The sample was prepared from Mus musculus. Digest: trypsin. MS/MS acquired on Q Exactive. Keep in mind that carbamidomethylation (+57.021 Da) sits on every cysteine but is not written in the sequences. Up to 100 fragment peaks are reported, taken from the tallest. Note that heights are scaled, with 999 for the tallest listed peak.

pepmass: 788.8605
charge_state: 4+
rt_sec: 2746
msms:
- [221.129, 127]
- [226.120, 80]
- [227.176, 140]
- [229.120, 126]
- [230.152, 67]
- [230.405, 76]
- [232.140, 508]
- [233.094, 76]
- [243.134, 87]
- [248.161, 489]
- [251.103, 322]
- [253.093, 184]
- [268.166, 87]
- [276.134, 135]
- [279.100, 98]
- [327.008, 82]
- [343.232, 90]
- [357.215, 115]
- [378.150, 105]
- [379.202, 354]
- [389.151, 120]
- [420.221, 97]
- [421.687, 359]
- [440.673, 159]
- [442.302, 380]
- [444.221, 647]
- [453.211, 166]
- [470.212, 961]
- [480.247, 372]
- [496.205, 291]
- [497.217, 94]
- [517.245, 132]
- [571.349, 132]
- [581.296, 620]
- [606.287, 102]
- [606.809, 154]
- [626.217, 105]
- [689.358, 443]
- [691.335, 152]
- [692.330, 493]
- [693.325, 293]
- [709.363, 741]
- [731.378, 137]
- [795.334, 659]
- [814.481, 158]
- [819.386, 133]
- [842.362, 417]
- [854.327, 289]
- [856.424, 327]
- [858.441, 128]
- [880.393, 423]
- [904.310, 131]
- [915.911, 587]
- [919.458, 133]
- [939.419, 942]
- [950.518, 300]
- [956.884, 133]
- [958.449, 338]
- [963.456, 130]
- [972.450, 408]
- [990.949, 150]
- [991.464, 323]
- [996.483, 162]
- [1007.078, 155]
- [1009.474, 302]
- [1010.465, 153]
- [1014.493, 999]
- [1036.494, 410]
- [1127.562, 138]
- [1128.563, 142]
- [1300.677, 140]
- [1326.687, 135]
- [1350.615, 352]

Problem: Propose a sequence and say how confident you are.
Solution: TIKVECYDYDNDGSHDLIGTFQTTMTK (99%)

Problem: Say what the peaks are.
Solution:
248.161: y2
379.202: y3
480.247: y4
581.296: y5
709.363: y6
856.424: y7
1014.493: y9
1127.562: y10
990.949: y18++
343.232: b3
442.302: b4
571.349: b5
731.378: b6
1009.474: b8
956.884: b16++
230.152: y2-H2O
691.335: y6-H2O
692.330: y6-NH3
996.483: y9-H2O
991.464: b8-H2O
357.215: KVE internal
389.151: VEC internal
453.211: SHDL internal
517.245: KVEC internal
1128.563: y10 iso1

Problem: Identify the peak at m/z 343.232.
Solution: The peak at m/z 343.232 is assigned to b3, which represents the first 3 residues (TIK), charge 1+.

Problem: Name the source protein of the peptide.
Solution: Copine-3 (Cpne3, Q8BT60), residues 209 to 235.